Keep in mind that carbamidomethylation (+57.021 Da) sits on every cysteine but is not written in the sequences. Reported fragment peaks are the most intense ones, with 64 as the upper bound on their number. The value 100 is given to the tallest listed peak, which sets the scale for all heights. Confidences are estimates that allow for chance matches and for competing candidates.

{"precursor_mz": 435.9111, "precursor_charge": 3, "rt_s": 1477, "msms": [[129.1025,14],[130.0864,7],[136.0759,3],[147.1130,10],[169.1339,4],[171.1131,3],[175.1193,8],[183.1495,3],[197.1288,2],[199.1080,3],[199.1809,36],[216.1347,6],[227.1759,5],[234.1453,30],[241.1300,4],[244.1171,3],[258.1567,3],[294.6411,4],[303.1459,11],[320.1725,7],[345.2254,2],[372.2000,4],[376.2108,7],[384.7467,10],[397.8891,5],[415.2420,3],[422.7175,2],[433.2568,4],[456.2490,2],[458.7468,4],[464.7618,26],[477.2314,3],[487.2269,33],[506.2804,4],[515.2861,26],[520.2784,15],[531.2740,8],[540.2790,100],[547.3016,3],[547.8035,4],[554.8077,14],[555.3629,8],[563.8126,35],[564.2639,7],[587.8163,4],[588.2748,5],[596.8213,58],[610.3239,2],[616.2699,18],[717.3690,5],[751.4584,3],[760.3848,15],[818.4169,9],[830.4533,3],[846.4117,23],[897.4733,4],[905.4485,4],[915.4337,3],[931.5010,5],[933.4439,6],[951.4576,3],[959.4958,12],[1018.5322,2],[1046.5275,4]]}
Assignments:
y10 2+ 540.2790
y11 2+ 596.8213
a2 199.1809
y2 234.1453
y8 760.3848
y1-H2O 129.1025
y1 147.1130
y10-H2O 2+ 531.2740
y6 564.2639
internal-YR 320.1725
y1-NH3 130.0864
y2-H2O 216.1347
b2 227.1759
y11-H2O 2+ 587.8163
internal-IYR 433.2568
internal-PV-CO 169.1339
y9 2+ 458.7468
imm. Y 136.0759
y5 477.2314
internal-PV 197.1288
Candidate peptides:
1. IIYRPVSGGESK (high)
PTMs: none
Elemental formula: C58H96N16O18
Precursor mass error: +2.0 ppm
Matched intensity: 48%
Order taken from the database: P5-V6, G8-E10
Probably mixed in: TRNDEPTCGRPLGIR (4+), giving y1 175.1193, b2 258.1567, y3 345.2254, b3 372.2000, b4 487.2269, y5 555.3629, b5 616.2699

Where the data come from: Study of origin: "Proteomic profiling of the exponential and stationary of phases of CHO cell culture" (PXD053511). Species of origin: Cricetulus griseus. Experimental condition: strain: CHO-K1GS (non-antibody producing); material: cell pellet; medium: CD FortiCHO with 4 mM L-glutamine; treatment: cycloheximide before harvest; dose: 100 µg/ml for 5 min; time: 96 h (exponential phase). Proteolytic enzyme: trypsin. How were the spectra acquired? On Orbitrap Eclipse, using HCD.